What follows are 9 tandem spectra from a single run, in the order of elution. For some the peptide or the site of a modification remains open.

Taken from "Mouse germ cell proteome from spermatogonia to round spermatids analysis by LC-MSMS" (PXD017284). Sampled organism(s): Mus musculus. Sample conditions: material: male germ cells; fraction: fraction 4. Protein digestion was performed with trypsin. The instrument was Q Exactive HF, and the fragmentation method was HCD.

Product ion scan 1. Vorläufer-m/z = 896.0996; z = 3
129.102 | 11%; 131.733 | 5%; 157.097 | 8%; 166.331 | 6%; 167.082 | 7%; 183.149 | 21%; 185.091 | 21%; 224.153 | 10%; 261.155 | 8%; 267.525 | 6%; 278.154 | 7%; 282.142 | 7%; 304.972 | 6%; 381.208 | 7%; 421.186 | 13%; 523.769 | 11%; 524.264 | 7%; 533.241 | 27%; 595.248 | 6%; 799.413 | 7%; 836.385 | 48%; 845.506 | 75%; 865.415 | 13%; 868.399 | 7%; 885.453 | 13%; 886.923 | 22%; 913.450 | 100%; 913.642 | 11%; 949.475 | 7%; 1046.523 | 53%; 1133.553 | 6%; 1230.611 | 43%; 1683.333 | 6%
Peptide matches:
1. GGPPSHPSPVPPSSSSPSPLGGSTLC(cam)GGK picked at isotope +1 (0.90)
Elemental formula: C114H181N33O40S
Peak annotations:
129.102 → y1-18
157.097 → internal PS-28
167.082 → internal PS-18
185.091 → internal PS
261.155 → y3
282.142 → internal PPS
421.186 → y4
523.769 → y11(2+)
533.241 → b6
836.385 → y9
885.453 → a10
886.923 → y19(2+)
913.450 → b10
949.475 → y10
1046.523 → y11
1133.553 → y12
1230.611 → y13

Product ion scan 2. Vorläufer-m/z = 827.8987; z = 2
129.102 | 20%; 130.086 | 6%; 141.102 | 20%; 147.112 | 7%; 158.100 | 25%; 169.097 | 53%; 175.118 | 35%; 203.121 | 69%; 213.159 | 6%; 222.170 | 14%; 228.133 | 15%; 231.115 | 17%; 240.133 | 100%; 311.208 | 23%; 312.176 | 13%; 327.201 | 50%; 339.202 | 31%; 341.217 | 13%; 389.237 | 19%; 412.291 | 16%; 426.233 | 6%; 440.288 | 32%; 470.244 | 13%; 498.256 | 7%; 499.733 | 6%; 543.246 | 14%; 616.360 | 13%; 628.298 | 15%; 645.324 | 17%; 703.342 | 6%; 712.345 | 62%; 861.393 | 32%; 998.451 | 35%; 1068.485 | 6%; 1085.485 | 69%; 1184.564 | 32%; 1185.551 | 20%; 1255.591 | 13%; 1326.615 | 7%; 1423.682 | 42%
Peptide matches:
1. MVPAAVSHSEFWHR picked at isotope +1 (0.99)
Elemental formula: C75H108N22O19S
Peak annotations:
141.102 → internal PA-28
169.097 → internal PA
175.118 → y1
203.121 → a2
231.115 → b2
240.133 → internal PAA
312.176 → y2
339.202 → internal VPAA
426.233 → internal PAAVS
470.244 → b5
498.256 → y3
499.733 → y7(2+)
543.246 → y8(2+)
628.298 → y10(2+)
645.324 → y4
703.342 → y12-18(2+)
712.345 → y12(2+)
861.393 → y6
998.451 → y7
1085.485 → y8
1184.564 → y9
1255.591 → y10
1326.615 → y11
1423.682 → y12

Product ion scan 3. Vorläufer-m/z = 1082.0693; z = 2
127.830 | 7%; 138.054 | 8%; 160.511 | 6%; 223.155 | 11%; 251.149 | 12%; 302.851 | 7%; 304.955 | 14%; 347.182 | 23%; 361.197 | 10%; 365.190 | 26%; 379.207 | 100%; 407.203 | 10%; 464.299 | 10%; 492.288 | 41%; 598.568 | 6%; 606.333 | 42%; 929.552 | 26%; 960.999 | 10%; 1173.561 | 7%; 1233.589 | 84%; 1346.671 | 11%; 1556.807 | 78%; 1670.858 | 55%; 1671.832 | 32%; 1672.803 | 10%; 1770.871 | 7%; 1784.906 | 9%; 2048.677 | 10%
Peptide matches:
1. LQHINPLLPTC(cam)LNKEESR picked at isotope +1 (0.90)
Elemental formula: C93H156N28O29S
Peak annotations:
223.155 → internal HI-28
251.149 → internal HI
361.197 → b3-18
365.190 → internal HIN
379.207 → b3
464.299 → a4
492.288 → b4
606.333 → b5
929.552 → b8
960.999 → y16(2+)
1233.589 → y10
1346.671 → y11
1556.807 → y13
1670.858 → y14

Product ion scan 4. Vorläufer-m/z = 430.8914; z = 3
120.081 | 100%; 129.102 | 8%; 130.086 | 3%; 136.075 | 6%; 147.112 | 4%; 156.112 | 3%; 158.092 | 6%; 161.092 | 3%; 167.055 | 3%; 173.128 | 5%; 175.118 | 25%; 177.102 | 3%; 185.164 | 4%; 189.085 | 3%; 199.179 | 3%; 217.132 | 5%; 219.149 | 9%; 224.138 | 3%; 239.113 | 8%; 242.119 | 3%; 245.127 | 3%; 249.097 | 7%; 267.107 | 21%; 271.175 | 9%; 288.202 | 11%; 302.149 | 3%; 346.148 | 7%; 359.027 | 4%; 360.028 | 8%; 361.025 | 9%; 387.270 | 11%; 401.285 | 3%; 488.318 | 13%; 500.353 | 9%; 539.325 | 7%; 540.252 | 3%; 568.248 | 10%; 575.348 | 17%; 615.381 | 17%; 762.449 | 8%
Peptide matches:
1. HEPFGFSTVLR picked at isotope +1 (0.99)
Elemental formula: C60H88N16O16
Peak annotations:
120.081 → Imm-F
158.092 → y1-17
161.092 → internal ST-28
175.118 → y1
189.085 → internal ST
217.132 → internal PF-28
239.113 → a2
245.127 → internal PF
249.097 → b2-18
267.107 → b2
271.175 → y2-17
288.202 → y2
302.149 → internal PFG
346.148 → b3-18
387.270 → y3
488.318 → y4
540.252 → a5
568.248 → b5
575.348 → y5

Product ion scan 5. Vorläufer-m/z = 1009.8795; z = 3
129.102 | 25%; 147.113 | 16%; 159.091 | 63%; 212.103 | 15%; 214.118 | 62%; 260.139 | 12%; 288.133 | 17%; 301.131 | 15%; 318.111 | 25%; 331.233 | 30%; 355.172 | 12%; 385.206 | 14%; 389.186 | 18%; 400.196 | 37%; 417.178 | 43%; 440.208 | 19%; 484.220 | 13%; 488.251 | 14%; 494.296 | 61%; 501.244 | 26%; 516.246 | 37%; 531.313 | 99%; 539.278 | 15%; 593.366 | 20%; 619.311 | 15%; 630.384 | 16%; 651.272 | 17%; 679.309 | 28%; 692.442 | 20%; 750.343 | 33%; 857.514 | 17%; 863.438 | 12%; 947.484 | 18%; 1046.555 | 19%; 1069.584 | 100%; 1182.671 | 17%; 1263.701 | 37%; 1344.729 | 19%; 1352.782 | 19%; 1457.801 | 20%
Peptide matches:
1. VNWTPEVNKEHLVQGLLPDVQVPTSVK picked at isotope +1 (0.90)
Elemental formula: C137H220N36O41
Peak annotations:
129.102 → y1-18
147.113 → y1
159.091 → Imm-W
214.118 → b2
260.139 → internal WT-28
288.133 → internal WT
301.131 → internal NW
385.206 → internal VPTS
400.196 → b3
484.220 → b4-17
501.244 → b4
531.313 → y5
539.278 → internal PDVQV
630.384 → y6
857.514 → y8
1069.584 → y10
1182.671 → y11
1263.701 → y23(2+)
1352.782 → y13

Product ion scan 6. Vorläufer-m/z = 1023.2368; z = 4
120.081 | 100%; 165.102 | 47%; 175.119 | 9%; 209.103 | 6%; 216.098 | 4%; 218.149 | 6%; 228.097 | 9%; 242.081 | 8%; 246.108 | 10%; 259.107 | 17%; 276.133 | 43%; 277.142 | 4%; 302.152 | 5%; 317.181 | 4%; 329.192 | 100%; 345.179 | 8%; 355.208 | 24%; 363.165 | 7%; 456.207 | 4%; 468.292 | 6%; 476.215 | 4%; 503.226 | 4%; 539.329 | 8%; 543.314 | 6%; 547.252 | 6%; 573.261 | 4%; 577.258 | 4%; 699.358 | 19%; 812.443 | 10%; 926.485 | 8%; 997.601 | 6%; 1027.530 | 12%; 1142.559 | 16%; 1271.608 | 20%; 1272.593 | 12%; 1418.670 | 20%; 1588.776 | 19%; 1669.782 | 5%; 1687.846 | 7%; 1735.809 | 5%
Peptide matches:
1. TDLRFQSSAVM(ox)ALQ(deam)EAC(cam)EAYLVGLFEDTNLC(cam)AIHAK picked at isotope +1 (0.35)
2. TDLRFQ(deam)SSAVM(ox)ALQEAC(cam)EAYLVGLFEDTNLC(cam)AIHAK picked at isotope +1 (0.35)
3. TDLRFQSSAVM(ox)ALQEAC(cam)EAYLVGLFEDTNLC(cam)AIHAK picked at isotope +2 (0.15)
4. something unlisted (0.15)
Peak annotations (best match):
120.081 → Imm-F
209.103 → internal HA
216.098 → internal QS
218.149 → y2
228.097 → internal SSA-18
246.108 → internal SSA
276.133 → internal FQ
345.179 → internal SSAV
355.208 → y3
363.165 → internal FQS
468.292 → y4
539.329 → y5
699.358 → y6
812.443 → y7
926.485 → y8
1027.530 → y9
1142.559 → y10
1271.608 → y11
1418.670 → y12
1588.776 → y14
1687.846 → y15

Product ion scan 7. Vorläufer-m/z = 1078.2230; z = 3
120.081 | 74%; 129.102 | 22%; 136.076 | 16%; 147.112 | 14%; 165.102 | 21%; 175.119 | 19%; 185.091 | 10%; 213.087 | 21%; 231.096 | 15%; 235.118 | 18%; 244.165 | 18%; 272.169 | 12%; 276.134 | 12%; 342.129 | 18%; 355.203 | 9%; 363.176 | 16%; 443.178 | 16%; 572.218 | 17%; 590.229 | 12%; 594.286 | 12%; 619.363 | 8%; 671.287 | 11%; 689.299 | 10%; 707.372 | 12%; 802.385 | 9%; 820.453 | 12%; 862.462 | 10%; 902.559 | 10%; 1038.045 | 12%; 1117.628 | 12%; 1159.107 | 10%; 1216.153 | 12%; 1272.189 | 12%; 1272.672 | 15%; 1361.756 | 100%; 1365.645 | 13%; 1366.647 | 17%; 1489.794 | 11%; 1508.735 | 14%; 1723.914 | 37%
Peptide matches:
1. ETETEVLLLEHDVPHQPFSQAVLSFLPR picked at isotope +1 (0.99)
Elemental formula: C147H227N37O45
Peak annotations:
120.081 → Imm-F
175.119 → y1
213.087 → b2-18
231.096 → b2
235.118 → internal PH
272.169 → y2
342.129 → b3-18
363.176 → internal PHQ
443.178 → b4-18
572.218 → b5-18
590.229 → b5
619.363 → y5
671.287 → b6-18
689.299 → b6
802.385 → b7
862.462 → y15(2+)
902.559 → y8
1038.045 → y18(2+)
1117.628 → y10
1159.107 → y20(2+)
1272.189 → y22(2+)
1361.756 → y12
1489.794 → y13
1508.735 → b13
1723.914 → y15

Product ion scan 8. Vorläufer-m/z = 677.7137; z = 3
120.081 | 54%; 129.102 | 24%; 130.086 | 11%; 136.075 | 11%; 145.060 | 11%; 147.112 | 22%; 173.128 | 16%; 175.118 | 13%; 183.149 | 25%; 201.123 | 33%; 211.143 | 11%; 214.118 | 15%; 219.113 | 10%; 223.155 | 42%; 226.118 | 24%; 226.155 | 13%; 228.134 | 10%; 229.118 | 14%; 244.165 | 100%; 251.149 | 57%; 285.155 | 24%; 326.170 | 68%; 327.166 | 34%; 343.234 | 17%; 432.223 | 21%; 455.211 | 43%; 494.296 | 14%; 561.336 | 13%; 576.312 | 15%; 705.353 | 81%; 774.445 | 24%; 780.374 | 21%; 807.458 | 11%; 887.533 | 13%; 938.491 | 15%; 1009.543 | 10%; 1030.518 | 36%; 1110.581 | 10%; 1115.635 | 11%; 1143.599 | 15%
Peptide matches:
1. HIPLDEPIDLLNVAFVPK picked at isotope +1 (0.99)
Elemental formula: C96H152N22O26
Peak annotations:
120.081 → Imm-F
129.102 → y1-18
130.086 → y1-17
147.112 → y1
183.149 → internal IP-28
201.123 → internal LD-28
211.143 → internal IP
214.118 → internal NV
219.113 → internal AF
223.155 → a2
226.155 → y2-18
228.134 → internal LN
229.118 → internal LD
244.165 → y2
251.149 → b2
285.155 → internal NVA
326.170 → internal PLD
343.234 → y3
432.223 → internal NVAF
455.211 → internal PLDE
561.336 → y5
576.312 → b5
705.353 → b6
774.445 → y7
887.533 → y8
1030.518 → b9
1115.635 → y10
1143.599 → b10

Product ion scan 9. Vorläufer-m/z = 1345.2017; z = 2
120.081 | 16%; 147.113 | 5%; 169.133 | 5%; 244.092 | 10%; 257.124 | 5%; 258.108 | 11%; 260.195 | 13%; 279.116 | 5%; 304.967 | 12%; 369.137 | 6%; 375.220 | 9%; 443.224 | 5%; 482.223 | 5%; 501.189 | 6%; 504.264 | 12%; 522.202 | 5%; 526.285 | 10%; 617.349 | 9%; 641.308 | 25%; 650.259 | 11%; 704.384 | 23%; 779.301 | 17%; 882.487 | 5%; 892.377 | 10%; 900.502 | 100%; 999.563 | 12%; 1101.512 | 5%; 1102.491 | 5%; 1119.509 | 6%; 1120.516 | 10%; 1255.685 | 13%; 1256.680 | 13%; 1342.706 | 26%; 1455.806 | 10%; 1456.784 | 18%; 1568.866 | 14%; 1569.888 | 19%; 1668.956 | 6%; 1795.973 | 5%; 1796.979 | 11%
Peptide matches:
1. MFDQQEIQVLISGAQVPVSLEDLK picked at isotope +2 (0.99)
Elemental formula: C119H195N29O39S
Peak annotations:
120.081 → Imm-F
147.113 → y1
244.092 → internal DQ
257.124 → internal QQ
258.108 → internal QE
260.195 → y2
279.116 → b2
375.220 → y3
501.189 → internal DQQE
504.264 → y4
522.202 → b4
526.285 → internal PVSLE
617.349 → y5
641.308 → internal PVSLED
650.259 → b5
704.384 → y6
779.301 → b6
882.487 → y8-18
892.377 → b7
900.502 → y8
999.563 → y9
1101.512 → b9-18
1102.491 → b9-17
1119.509 → b9
1120.516 → b9+i
1255.685 → y12
1256.680 → y12+i
1342.706 → y13
1455.806 → y14
1568.866 → y15